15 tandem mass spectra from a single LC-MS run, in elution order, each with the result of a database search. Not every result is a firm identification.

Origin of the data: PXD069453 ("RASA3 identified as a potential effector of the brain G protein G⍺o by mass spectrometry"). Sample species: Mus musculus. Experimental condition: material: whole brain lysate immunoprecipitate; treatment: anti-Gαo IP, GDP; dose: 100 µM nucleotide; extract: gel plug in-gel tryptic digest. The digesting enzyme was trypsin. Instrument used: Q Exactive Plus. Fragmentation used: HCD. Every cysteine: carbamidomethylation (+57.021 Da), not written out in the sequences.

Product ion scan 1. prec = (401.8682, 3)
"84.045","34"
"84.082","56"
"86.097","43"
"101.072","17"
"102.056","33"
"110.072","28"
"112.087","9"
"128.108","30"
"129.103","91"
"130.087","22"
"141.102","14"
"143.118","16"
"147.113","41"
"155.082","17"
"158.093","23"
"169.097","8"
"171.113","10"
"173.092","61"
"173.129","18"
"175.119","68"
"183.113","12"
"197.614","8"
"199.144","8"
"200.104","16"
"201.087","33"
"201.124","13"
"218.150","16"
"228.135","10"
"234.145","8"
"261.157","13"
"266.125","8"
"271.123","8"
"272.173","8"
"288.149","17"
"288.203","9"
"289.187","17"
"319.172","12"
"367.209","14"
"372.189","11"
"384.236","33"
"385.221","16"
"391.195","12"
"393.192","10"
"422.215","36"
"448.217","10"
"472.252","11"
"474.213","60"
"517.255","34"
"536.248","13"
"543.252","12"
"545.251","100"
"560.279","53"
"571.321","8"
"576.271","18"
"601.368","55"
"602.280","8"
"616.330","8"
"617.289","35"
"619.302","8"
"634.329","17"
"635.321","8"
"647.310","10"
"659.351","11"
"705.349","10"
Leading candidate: RMDAAVGNQNK (confident, 99%)
Fragment assignments: 147.113 is y1; 261.157 is y2; 560.279 is y5; 659.351 is y6; 288.149 is b2; 474.213 is b4; 545.251 is b5; 129.103 is y1-H2O; 130.087 is y1-NH3; 372.189 is y3-NH3; 543.252 is y5-NH3; 271.123 is b2-NH3; 517.255 is a5; 228.135 is int AVG; 84.045 is immonium Q-NH3; 84.082 is immonium K-NH3; 101.072 is immonium Q; 112.087 is immonium R-NH3

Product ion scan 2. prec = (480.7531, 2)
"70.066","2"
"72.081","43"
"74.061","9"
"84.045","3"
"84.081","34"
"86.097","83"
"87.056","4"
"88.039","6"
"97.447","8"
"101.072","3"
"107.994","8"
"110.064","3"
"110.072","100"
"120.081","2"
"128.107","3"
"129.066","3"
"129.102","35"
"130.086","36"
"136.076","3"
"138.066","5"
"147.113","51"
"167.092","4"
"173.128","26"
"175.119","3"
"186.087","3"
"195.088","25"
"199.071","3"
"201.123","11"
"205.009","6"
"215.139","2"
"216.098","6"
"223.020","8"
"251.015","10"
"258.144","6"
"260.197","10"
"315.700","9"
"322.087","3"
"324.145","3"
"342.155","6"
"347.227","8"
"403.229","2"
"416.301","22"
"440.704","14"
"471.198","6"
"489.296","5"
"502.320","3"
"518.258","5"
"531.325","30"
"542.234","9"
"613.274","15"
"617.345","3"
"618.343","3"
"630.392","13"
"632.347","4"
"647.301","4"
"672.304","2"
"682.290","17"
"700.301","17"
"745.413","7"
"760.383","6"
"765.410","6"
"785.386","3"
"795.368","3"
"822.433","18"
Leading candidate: TNQDLLEK (leaning, 80%)
Fragment assignments: 147.113 is y1; 502.320 is y4; 617.345 is y5; 745.413 is y6; 216.098 is b2; 129.102 is y1-H2O; 130.086 is y1-NH3; 258.144 is y2-H2O; 199.071 is b2-NH3; 74.061 is a1; 84.045 is immonium E-H2O; 84.081 is immonium K-NH3; 86.097 is immonium L/I; 87.056 is immonium N; 88.039 is immonium D; 101.072 is immonium Q

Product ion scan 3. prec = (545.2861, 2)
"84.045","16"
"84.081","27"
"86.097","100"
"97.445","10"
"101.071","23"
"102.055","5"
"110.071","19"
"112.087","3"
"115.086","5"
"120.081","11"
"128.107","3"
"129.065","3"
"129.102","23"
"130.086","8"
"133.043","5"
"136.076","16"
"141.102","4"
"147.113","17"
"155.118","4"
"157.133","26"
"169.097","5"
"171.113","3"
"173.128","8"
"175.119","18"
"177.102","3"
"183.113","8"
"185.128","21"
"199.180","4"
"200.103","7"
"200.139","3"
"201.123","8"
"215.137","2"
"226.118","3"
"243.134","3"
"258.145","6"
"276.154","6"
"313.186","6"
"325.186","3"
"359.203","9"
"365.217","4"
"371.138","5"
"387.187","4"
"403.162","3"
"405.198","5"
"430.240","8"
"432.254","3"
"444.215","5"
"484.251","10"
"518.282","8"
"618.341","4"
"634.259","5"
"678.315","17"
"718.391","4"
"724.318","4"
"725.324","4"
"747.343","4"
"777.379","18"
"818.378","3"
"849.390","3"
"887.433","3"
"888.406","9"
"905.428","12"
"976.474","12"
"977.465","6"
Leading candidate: IAQVCLEEK (confident, 99%)
Fragment assignments: 147.113 is y1; 276.154 is y2; 405.198 is y3; 518.282 is y4; 678.315 is y5; 777.379 is y6; 905.428 is y7; 976.474 is y8; 185.128 is b2; 313.186 is b3; 129.102 is y1-H2O; 130.086 is y1-NH3; 258.145 is y2-H2O; 387.187 is y3-H2O; 887.433 is y7-H2O; 888.406 is y7-NH3; 444.215 is y7-H2O++; 157.133 is a2; 200.103 is int AQ; 215.137 is int LE-CO; 243.134 is int LE; 403.162 is int CLE; 84.045 is immonium E-H2O; 84.081 is immonium K-NH3; 86.097 is immonium L/I; 101.071 is immonium Q; 102.055 is immonium E; 133.043 is immonium C(cam)

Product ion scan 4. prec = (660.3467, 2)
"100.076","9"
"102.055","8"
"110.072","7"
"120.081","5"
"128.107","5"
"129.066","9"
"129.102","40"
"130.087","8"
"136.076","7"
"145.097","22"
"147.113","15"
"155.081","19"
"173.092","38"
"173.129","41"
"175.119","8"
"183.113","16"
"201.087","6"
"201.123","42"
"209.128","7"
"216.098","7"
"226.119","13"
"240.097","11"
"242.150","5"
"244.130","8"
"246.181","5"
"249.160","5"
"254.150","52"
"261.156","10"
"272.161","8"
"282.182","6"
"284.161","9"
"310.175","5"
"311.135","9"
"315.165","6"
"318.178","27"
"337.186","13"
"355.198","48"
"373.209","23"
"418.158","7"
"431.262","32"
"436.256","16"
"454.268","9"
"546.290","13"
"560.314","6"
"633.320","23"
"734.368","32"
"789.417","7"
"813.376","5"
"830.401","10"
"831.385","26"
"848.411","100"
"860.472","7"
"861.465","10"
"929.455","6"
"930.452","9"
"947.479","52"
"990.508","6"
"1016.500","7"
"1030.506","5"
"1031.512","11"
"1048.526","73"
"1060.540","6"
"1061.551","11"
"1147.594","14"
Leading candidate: ATVTVNTSDLGNK (confident, 99%)
Fragment assignments: 147.113 is y1; 261.156 is y2; 318.178 is y3; 431.262 is y4; 546.290 is y5; 633.320 is y6; 734.368 is y7; 848.411 is y8; 947.479 is y9; 1048.526 is y10; 1147.594 is y11; 173.092 is b2; 272.161 is b3; 373.209 is b4; 129.102 is y1-H2O; 130.087 is y1-NH3; 244.130 is y2-NH3; 830.401 is y8-H2O; 831.385 is y8-NH3; 930.452 is y9-NH3; 155.081 is b2-H2O; 254.150 is b3-H2O; 355.198 is b4-H2O; 454.268 is b5-H2O; 145.097 is a2; 173.129 is int TV-CO; 183.113 is int TV-H2O; 201.123 is int TV; 216.098 is int NT; 315.165 is int TVN; 418.158 is int NTSD

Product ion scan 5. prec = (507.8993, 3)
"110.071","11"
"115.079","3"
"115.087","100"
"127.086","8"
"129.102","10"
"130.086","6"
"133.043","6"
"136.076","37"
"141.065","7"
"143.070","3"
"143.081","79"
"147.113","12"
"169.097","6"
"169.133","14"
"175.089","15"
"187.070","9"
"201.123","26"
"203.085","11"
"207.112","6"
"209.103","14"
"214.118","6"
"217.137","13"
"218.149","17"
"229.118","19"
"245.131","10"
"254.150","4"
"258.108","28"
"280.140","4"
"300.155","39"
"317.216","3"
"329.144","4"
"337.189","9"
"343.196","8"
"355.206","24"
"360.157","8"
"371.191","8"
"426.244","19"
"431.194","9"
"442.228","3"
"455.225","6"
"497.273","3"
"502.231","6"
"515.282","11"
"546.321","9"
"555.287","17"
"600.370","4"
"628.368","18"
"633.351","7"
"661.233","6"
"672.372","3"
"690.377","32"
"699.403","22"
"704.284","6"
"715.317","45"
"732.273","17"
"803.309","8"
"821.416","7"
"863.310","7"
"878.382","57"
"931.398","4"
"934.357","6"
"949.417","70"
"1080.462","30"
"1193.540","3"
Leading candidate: AAADLMAYCEAHAK (confident, 99%)
Fragment assignments: 147.113 is y1; 218.149 is y2; 355.206 is y3; 426.244 is y4; 555.287 is y5; 715.317 is y6; 878.382 is y7; 949.417 is y8; 1080.462 is y9; 1193.540 is y10; 143.081 is b2; 214.118 is b3; 329.144 is b4; 442.228 is b5; 129.102 is y1-H2O; 130.086 is y1-NH3; 201.123 is y2-NH3; 931.398 is y8-H2O; 115.087 is a2; 175.089 is int MA-CO; 187.070 is int AD; 203.085 is int MA; 209.103 is int AH; 217.137 is int LM-CO; 229.118 is int DL; 245.131 is int LM; 258.108 is int AAD; 280.140 is int AHA; 300.155 is int ADL; 360.157 is int DLM; 371.191 is int AADL; 431.194 is int ADLM; 110.071 is immonium H; 133.043 is immonium C(cam); 136.076 is immonium Y

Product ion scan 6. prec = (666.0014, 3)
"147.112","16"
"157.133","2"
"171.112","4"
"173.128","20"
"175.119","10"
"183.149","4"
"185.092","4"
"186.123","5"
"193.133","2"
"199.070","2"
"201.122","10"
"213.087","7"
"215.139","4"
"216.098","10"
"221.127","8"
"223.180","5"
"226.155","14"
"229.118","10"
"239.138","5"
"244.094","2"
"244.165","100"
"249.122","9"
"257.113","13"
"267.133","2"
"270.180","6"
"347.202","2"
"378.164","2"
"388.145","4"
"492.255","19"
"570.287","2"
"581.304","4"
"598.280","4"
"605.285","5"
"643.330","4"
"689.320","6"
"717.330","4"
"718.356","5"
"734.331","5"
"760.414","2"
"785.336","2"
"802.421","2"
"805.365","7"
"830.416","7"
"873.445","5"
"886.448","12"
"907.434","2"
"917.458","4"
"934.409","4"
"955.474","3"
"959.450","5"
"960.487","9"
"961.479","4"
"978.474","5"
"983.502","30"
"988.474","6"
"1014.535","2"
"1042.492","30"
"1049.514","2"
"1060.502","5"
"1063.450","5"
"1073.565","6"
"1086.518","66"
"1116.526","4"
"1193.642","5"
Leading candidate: SLSQSQGDPLPPAHTGTFR (fairly confident, 90%)
Fragment assignments: 175.119 is y1; 581.304 is y5; 718.356 is y6; 886.448 is y8; 983.502 is y9; 492.255 is y9++; 1193.642 is y11; 201.122 is b2; 785.336 is b8-H2O; 173.128 is a2; 388.145 is int SQGD

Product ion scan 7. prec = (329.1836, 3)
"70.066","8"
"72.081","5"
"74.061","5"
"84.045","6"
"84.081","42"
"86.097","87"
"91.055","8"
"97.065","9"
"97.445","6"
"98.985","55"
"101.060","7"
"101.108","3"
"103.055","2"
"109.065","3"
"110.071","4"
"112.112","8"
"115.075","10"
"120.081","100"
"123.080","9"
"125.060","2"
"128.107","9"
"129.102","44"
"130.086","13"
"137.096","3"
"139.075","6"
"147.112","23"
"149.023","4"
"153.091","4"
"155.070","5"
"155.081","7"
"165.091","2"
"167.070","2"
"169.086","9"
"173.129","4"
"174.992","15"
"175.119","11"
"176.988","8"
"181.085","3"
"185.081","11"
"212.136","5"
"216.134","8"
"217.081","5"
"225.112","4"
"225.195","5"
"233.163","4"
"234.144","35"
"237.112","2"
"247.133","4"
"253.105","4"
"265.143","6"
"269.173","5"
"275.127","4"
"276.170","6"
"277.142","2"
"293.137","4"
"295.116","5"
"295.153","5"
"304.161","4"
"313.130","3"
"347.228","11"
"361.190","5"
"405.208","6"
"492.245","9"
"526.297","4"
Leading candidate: FKTDFLSK (confident, 98%)
Fragment assignments: 147.112 is y1; 74.061 is y1++; 234.144 is y2; 347.228 is y3; 276.170 is b2; 492.245 is b4; 129.102 is y1-H2O; 130.086 is y1-NH3; 216.134 is y2-H2O; 217.081 is int TD; 84.081 is immonium K-NH3; 86.097 is immonium L/I; 101.108 is immonium K; 120.081 is immonium F

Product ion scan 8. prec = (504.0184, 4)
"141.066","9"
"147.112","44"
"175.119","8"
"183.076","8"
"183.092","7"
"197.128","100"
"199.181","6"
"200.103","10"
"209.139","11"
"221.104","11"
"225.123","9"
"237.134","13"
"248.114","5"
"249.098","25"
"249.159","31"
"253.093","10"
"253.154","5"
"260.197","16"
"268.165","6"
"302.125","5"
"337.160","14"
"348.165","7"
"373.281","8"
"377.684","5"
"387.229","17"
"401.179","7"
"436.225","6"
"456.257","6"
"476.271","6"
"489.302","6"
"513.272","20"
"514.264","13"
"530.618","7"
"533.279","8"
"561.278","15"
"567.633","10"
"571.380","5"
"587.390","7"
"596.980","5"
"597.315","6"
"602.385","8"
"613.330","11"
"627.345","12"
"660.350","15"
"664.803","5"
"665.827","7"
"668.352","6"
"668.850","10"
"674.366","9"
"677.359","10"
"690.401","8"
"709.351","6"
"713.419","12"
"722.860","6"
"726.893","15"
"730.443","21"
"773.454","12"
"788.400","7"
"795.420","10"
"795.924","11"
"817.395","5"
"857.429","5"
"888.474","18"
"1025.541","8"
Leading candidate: (pyro)-QLAQHVQSLHDERDLIK (confident, 99%)
Fragment assignments: 147.112 is y1; 260.197 is y2; 373.281 is y3; 773.454 is y6; 387.229 is y6++; 888.474 is y7; 1025.541 is y8; 513.272 is y8++; 613.330 is y10++; 677.359 is y11++; 726.893 is y12++; 795.420 is y13++; 530.618 is y13+++; 596.980 is y15+++; 225.123 is b2; 561.278 is b5; 660.350 is b6; 788.400 is b7; 436.225 is y7-NH3++; 668.352 is y11-H2O++; 668.850 is y11-NH3++; 857.429 is b8-H2O; 197.128 is a2; 268.165 is a3; 533.279 is a5; 200.103 is int AQ; 209.139 is int HV-CO; 237.134 is int HV; 253.093 is int HD; 337.160 is int AQH; 401.179 is int DER; 514.264 is int ERDL; 597.315 is y15+++ iso1; 795.924 is y13++ iso1

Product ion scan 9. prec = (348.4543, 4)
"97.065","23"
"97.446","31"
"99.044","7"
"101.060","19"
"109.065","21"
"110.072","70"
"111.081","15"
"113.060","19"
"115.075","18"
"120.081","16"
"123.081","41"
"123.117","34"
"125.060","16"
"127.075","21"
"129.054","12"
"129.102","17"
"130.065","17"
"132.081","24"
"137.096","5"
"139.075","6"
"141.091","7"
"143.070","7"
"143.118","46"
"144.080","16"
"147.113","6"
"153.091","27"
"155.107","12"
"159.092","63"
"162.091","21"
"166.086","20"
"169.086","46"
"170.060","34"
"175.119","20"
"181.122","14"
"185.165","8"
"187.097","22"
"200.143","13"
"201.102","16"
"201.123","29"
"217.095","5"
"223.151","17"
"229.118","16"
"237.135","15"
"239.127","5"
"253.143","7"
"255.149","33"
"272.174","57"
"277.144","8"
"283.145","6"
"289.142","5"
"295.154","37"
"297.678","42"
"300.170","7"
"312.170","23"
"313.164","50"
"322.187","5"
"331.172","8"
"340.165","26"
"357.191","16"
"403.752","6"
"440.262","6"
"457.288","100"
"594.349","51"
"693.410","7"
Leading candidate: WIGLDLVHGKPR (confident, 99%)
Fragment assignments: 175.119 is y1; 272.174 is y2; 457.288 is y4; 594.349 is y5; 297.678 is y5++; 693.410 is y6; 403.752 is y7++; 300.170 is b2; 357.191 is b3; 255.149 is y2-NH3; 440.262 is y4-NH3; 110.072 is immonium H; 159.092 is immonium W

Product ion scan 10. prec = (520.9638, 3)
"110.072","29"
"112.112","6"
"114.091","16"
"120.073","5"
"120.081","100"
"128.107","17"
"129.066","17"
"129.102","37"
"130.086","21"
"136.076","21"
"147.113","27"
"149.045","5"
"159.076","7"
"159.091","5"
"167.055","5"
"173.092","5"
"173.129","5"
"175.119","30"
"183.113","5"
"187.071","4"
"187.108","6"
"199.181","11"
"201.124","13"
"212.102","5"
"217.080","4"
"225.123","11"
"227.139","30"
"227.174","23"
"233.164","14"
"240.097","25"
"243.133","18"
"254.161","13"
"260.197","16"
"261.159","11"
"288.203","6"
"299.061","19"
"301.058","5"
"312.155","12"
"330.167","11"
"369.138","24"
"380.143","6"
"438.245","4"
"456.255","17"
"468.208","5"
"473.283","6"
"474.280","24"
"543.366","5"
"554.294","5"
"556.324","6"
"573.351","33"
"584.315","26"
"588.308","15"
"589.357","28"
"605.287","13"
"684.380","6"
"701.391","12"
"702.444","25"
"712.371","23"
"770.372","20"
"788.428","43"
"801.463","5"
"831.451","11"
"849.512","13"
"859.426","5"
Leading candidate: RPTTQQFIDTIIK (confident, 99%)
Fragment assignments: 147.113 is y1; 260.197 is y2; 589.357 is y5; 702.444 is y6; 849.512 is y7; 254.161 is b2; 456.255 is b4; 584.315 is b5; 712.371 is b6; 129.102 is y1-H2O; 130.086 is y1-NH3; 438.245 is b4-H2O; 556.324 is a5; 684.380 is a6; 312.155 is int IDT-H2O; 330.167 is int IDT; 120.081 is immonium F

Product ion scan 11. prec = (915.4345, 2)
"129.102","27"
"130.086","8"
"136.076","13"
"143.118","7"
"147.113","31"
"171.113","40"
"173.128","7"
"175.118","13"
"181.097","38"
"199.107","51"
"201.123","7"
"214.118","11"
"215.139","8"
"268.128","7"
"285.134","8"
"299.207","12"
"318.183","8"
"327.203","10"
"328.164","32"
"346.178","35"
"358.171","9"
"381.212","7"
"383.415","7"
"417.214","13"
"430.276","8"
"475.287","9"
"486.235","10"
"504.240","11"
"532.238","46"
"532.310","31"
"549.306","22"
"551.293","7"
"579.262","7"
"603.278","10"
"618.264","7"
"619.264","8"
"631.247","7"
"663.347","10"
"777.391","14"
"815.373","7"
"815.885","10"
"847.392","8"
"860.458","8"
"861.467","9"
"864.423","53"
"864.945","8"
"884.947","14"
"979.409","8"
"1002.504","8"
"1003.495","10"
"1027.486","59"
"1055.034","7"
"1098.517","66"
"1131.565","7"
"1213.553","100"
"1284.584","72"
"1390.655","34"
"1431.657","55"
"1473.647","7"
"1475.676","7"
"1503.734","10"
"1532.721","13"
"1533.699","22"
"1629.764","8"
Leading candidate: ISPTFADAYSNMGNTLK (fairly confident, 90%)
Fragment assignments: 147.113 is y1; 475.287 is y4; 532.310 is y5; 663.347 is y6; 777.391 is y7; 864.423 is y8; 1027.486 is y9; 1098.517 is y10; 1213.553 is y11; 1284.584 is y12; 1431.657 is y13; 1629.764 is y15; 815.373 is y15++; 201.123 is b2; 129.102 is y1-H2O; 130.086 is y1-NH3; 847.392 is y8-NH3; 381.212 is b4-H2O; 173.128 is a2; 171.113 is int PT-CO; 181.097 is int PT-H2O; 199.107 is int PT; 215.139 is int TL; 328.164 is int PTF-H2O; 346.178 is int PTF; 417.214 is int PTFA; 532.238 is int PTFAD; 603.278 is int PTFADA; 136.076 is immonium Y

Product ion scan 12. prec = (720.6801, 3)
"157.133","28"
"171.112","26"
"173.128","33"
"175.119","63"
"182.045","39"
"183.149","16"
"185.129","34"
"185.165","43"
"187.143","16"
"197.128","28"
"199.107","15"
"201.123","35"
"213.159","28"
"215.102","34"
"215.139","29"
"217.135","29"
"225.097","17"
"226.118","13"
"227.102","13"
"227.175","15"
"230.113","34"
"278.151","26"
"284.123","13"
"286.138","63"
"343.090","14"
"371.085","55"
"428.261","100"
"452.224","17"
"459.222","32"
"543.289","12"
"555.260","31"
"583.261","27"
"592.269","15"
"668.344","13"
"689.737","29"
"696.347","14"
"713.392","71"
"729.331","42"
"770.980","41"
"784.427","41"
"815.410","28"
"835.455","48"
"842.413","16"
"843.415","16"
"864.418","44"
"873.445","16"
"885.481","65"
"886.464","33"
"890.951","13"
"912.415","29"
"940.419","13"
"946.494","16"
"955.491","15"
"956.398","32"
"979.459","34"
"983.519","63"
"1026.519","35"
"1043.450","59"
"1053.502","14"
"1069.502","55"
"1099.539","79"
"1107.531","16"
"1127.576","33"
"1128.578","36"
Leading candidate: HSNLMLEDLDKTQDELMK (fairly confident, 90%)
Fragment assignments: 278.151 is y2; 864.418 is y7; 1107.531 is y9; 225.097 is b2; 452.224 is b4; 583.261 is b5; 696.347 is b6; 940.419 is b8; 1053.502 is b9

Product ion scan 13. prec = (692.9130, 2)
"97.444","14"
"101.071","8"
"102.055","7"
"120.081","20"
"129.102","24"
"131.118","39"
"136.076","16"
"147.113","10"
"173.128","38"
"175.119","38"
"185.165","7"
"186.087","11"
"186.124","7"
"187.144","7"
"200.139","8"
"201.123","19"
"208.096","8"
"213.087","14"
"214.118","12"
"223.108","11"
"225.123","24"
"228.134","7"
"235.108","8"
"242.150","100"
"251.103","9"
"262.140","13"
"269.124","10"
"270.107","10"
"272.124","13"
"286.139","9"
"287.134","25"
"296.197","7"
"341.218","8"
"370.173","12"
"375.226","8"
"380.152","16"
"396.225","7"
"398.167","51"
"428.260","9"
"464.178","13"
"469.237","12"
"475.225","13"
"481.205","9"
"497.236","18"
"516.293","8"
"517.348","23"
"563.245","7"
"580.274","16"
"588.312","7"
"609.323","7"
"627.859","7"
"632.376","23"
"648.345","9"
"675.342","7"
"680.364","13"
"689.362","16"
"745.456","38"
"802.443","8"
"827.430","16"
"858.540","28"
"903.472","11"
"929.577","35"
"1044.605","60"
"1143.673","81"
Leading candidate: LQVDALIDTIKR (confident, 99%)
Fragment assignments: 175.119 is y1; 517.348 is y4; 632.376 is y5; 745.456 is y6; 858.540 is y7; 929.577 is y8; 1044.605 is y9; 1143.673 is y10; 242.150 is b2; 341.218 is b3; 627.859 is y11-NH3++; 225.123 is b2-NH3; 200.139 is int QV-CO; 228.134 is int QV; 286.139 is int VDA; 101.071 is immonium Q

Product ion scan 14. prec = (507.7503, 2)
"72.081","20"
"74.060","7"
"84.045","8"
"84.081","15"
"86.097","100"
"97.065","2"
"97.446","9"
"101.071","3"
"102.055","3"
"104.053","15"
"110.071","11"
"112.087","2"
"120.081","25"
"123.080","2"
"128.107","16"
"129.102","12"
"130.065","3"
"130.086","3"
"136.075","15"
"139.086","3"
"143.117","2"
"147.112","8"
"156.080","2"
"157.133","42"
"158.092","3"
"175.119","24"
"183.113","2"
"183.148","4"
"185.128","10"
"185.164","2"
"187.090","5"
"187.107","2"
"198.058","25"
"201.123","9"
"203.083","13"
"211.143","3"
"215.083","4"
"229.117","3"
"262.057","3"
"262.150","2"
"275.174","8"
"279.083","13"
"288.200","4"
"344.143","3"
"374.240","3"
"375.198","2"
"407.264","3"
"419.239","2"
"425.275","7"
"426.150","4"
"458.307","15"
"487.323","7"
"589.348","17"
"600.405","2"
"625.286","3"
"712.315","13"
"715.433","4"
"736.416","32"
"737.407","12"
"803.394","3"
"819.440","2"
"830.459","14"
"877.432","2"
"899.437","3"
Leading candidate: MM(ox)FMGLIR (tentative, 55%); else M(ox)MFMGLIR (tentative, 40%)
Fragment assignments (top candidate): 175.119 is y1; 288.200 is y2; 458.307 is y4; 589.348 is y5; 736.416 is y6; 279.083 is b2; 426.150 is b3; 158.092 is y1-NH3; 215.083 is b2-CH4SO; 86.097 is immonium L/I; 104.053 is immonium M; 112.087 is immonium R-NH3; 120.081 is immonium F

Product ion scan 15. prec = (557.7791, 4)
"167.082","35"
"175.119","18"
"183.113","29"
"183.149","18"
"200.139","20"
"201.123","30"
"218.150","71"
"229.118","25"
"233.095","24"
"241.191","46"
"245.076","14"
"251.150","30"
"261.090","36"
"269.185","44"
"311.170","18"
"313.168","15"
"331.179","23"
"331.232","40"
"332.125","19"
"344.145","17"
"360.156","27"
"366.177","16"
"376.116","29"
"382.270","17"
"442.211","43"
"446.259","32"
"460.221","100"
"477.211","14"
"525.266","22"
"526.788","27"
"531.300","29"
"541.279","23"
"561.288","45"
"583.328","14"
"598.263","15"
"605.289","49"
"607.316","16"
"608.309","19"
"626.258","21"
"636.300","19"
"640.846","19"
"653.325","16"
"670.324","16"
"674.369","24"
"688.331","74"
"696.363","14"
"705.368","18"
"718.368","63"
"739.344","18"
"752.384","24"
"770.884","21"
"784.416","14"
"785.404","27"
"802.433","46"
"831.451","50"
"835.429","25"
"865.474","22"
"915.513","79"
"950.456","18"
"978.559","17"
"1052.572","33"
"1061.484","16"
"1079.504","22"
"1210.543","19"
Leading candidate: KAMEVEMEDLHLQIDDIAK (confident, 99%)
Fragment assignments: 218.150 is y2; 331.232 is y3; 446.259 is y4; 561.288 is y5; 674.369 is y6; 802.433 is y7; 915.513 is y8; 1052.572 is y9; 526.788 is y9++; 583.328 is y10++; 640.846 is y11++; 705.368 is y12++; 770.884 is y13++; 200.139 is b2; 331.179 is b3; 460.221 is b4; 688.331 is b6; 201.123 is y2-NH3; 784.416 is y7-H2O; 785.404 is y7-NH3; 696.363 is y12-H2O++; 183.113 is b2-NH3; 313.168 is b3-H2O; 442.211 is b4-H2O; 541.279 is b5-H2O; 670.324 is b6-H2O; 229.118 is int EV; 233.095 is int ME-CO; 245.076 is int ED; 251.150 is int LH; 261.090 is int ME; 332.125 is int AME; 344.145 is int IDD; 360.156 is int MEV; 366.177 is int DLH; 376.116 is int MED